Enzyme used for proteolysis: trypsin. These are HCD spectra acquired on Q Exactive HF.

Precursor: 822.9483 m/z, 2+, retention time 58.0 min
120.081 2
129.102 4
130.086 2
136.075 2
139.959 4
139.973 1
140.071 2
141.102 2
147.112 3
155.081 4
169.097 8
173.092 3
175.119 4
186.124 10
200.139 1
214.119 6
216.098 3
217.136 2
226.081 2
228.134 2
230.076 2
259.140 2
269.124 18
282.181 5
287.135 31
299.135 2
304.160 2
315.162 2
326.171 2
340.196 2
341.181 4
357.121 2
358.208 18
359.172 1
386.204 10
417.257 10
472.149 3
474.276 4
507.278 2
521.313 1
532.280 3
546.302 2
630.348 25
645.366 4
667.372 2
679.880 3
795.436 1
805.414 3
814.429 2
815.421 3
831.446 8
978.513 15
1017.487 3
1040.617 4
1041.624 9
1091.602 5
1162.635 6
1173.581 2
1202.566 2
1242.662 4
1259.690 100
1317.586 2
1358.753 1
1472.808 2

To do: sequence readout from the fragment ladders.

The precursor ion at m/z 822.9483 carries charge 2+, so its neutral mass is 1643.882 Da.

Take water plus a proton (19.018) as the start and read the y series from the C-terminus:
y1 175.119: +156.101 = R
y3 417.257: +242.138 = possibly E + L/I, or K + N
y4 532.280: +115.023 = D
y5 645.366: +113.086 = L/I
y6 831.446: +186.080 = W
y7 978.513: +147.067 = F
y8 1091.602: +113.089 = L/I
y9 1162.635: +71.033 = A
y10 1259.690: +97.055 = P
y11 1358.753: +99.063 = V
y12 1472.808: +114.055 = N
Whole peptide (MH+) minus the last y ion: 172.08 = possibly A + T

b-ion ladder, read starting at the N-terminus, from a single proton (1.007):
b2 173.092: +172.085 = possibly A + T
b3 287.135: +114.043 = N
b4 386.204: +99.069 = V
b? 667.372: +281.168 = residues not identified by this step

Partial sequence: [gap 172.085]NVPALFWLD[gap 242.138]R. I and L are not distinguished.

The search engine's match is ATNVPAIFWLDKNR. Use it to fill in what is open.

172.085: AT, 172.085 by calculation
242.138: KN, 242.138 by calculation
The whole peptide comes to 1643.878 Da, against 1643.882 measured.

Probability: 0.99
Peak assignments: 120.081 (immonium F), 141.102 (internal PA-CO), 155.081 (b2-H2O), 169.097 (internal PA), 173.092 (b2), 175.119 (y1), 186.124 (internal NV-CO), 214.119 (internal NV), 216.098 (internal TN), 259.140 (a3), 269.124 (b3-H2O), 282.181 (internal PAI), 287.135 (b3), 358.208 (a4), 386.204 (b4), 417.257 (y3), 532.280 (y4), 546.302 (y8++), 630.348 (y10++), 645.366 (y5), 667.372 (b7), 679.880 (y11++), 814.429 (prec-NH3++), 831.446 (y6), 978.513 (y7), 1091.602 (y8), 1162.635 (y9), 1242.662 (y10-NH3), 1259.690 (y10), 1358.753 (y11), 1472.808 (y12)